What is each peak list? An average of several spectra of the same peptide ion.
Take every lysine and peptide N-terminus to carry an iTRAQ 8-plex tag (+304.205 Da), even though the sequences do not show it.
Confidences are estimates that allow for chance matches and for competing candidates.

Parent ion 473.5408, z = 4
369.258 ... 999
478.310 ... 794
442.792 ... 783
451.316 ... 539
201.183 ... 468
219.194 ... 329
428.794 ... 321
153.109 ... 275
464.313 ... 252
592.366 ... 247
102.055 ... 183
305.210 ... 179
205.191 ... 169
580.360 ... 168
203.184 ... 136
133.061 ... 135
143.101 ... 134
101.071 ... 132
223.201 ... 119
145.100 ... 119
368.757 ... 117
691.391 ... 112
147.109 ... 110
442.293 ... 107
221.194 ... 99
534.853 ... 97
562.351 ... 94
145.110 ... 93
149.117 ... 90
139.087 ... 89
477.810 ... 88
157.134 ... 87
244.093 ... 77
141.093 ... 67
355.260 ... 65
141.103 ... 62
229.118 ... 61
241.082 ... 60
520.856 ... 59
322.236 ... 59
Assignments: 451.316 (y1 +K), 580.360 (y2 +E), 369.258 (b1++ +K), 442.792 (b2++ +F), 478.310 (b3++ +A), 534.853 (b4++ +I), 592.366 (b5++ +D), 562.351 (y2-H2O), 691.391 (y3-NH3), 229.118 (int ID), 244.093 (int DQ), 101.071 (imm(Q)), 102.055 (imm(E)), 305.210 (cleaved tag)
Candidate peptides:
1) KFAIDQEK	99%
Modified residues: only the fixed ones
Share of listed intensity explained: 55%
Bond coverage: 7 of 7
Source protein: Transaldolase B (talB, P0A870)
Residues whose order the peaks leave open: none

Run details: Organism: Escherichia coli. Fragmentation type: HCD.